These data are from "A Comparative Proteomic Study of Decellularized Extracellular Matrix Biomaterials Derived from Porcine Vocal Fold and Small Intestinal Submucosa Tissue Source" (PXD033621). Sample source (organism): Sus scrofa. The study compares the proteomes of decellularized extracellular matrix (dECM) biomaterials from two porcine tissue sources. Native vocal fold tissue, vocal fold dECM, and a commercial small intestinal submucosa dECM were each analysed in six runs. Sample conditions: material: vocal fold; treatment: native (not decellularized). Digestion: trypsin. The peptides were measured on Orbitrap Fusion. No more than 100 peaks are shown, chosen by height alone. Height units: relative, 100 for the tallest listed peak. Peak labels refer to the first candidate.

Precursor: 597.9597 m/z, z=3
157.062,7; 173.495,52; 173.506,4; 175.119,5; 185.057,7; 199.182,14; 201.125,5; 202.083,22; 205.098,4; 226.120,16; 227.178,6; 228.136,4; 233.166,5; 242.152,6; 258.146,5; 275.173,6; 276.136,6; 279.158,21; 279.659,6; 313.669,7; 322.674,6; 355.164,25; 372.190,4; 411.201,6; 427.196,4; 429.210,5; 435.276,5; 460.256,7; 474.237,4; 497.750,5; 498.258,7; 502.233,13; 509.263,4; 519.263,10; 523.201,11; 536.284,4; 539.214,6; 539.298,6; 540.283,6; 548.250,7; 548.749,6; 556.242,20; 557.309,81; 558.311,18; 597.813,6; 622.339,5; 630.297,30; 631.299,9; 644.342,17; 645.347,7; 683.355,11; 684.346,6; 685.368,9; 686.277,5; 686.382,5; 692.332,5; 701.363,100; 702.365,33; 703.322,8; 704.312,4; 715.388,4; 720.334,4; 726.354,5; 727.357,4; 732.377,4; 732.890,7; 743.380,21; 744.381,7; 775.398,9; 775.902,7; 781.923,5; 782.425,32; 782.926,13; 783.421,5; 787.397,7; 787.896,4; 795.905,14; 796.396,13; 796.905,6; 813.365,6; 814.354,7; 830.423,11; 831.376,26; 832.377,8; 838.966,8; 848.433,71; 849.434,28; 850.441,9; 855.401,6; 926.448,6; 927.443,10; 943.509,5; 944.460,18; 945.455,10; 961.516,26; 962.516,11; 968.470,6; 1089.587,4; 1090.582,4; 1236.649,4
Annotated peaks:
185.057 → b2-NH3
202.083 → b2
205.098 → internal-FG
226.120 → internal-PQ
242.152 → internal-QL
258.146 → y2-NH3
275.173 → y2
276.136 → internal-FQ
279.158 → y5 2+
279.659 → y5 2+ M+1
313.669 → y6-H2O 2+
322.674 → y6 2+
355.164 → internal-PQE
411.201 → internal-PGQQ
427.196 → b4
460.256 → y4
502.233 → internal-PQEF
536.284 → y10-H2O 2+
539.214 → b5-NH3
540.283 → y5-NH3
556.242 → b5
557.309 → y5
558.311 → y5 M+1
630.297 → internal-PQEFQ
631.299 → internal-PQEFQ M+1
644.342 → y6
645.347 → y6 M+1
683.355 → y12 2+
684.346 → y7-NH3
686.277 → b6-NH3
701.363 → y7
702.365 → y7 M+1
743.380 → internal-PQEFQL
744.381 → internal-PQEFQL M+1
787.397 → y14-NH3 2+
787.896 → y14-NH3 2+ M+1
795.905 → y14 2+
813.365 → b7-H2O
814.354 → b7-NH3
830.423 → y8-H2O
831.376 → b7
832.377 → b7 M+1
848.433 → y8
849.434 → y8 M+1
850.441 → y8 M+2
926.448 → b8-H2O
943.509 → y9-H2O
944.460 → b8
961.516 → y9
962.516 → y9 M+1
1089.587 → y10
1090.582 → y10 M+1
1236.649 → y11
Best match: SNPQEFQLFGSPGQQK
Est. probability: 0.99
PTMs: none
Chemical formula: C79H118N22O26
Calculated mass: 1790.8588 Da
Precursor mass error: -0.8 ppm
Backbone bonds with an ion: 11 of 15
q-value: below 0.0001
Neutral mass: 1790.857 Da